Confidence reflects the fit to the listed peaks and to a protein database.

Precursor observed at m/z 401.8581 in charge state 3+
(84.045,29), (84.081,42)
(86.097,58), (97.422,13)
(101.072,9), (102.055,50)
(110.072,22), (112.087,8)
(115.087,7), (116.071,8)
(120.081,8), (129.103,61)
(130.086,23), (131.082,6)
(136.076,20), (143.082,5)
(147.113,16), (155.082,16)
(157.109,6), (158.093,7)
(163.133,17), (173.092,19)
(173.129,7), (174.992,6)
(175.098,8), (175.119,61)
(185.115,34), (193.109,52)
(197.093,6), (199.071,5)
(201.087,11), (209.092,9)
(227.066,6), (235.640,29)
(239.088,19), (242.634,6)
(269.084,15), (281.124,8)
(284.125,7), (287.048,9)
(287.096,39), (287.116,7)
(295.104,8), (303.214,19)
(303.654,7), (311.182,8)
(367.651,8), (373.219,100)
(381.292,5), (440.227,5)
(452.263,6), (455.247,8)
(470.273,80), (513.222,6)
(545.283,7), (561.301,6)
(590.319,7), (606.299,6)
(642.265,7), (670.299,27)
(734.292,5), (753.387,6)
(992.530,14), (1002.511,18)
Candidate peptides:
1. M(ox)M(ox)RPGEPPTR - secure, 99%
Intensity explained: 40% | Bond coverage: 5 of 9 | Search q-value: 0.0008 | Order taken from the database: P4-E6, P8-T9
Explained peaks:
(84.045,29) immonium E-H2O, (84.081,42) unassigned
(86.097,58) unassigned, (97.422,13) unassigned
(101.072,9) unassigned, (102.055,50) immonium E
(110.072,22) unassigned, (112.087,8) immonium R-NH3
(115.087,7) unassigned, (116.071,8) unassigned
(120.081,8) unassigned, (129.103,61) unassigned
(130.086,23) unassigned, (131.082,6) unassigned
(136.076,20) unassigned, (143.082,5) unassigned
(147.113,16) unassigned, (155.082,16) unassigned
(157.109,6) y1-H2O, (158.093,7) y1-NH3
(163.133,17) unassigned, (173.092,19) unassigned
(173.129,7) unassigned, (174.992,6) unassigned
(175.098,8) unassigned, (175.119,61) y1
(185.115,34) unassigned, (193.109,52) unassigned
(197.093,6) unassigned, (199.071,5) unassigned
(201.087,11) unassigned, (209.092,9) unassigned
(227.066,6) unassigned, (235.640,29) y4²⁺
(239.088,19) unassigned, (242.634,6) unassigned
(269.084,15) unassigned, (281.124,8) unassigned
(284.125,7) int. PGE, (287.048,9) unassigned
(287.096,39) unassigned, (287.116,7) unassigned
(295.104,8) unassigned, (303.214,19) unassigned
(303.654,7) unassigned, (311.182,8) int. RPG
(367.651,8) b6²⁺, (373.219,100) y3
(381.292,5) unassigned, (440.227,5) int. RPGE
(452.263,6) y4-H2O, (455.247,8) y8²⁺
(470.273,80) y4, (513.222,6) unassigned
(545.283,7) unassigned, (561.301,6) unassigned
(590.319,7) unassigned, (606.299,6) unassigned
(642.265,7) unassigned, (670.299,27) b6-CH4SO
(734.292,5) b6, (753.387,6) y7
(992.530,14) y9-CH4SO, (1002.511,18) unassigned

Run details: The sample was digested using trypsin. The data come from Q Exactive. Fragment peaks have been charge-reduced to 1+ wherever their charge could be determined.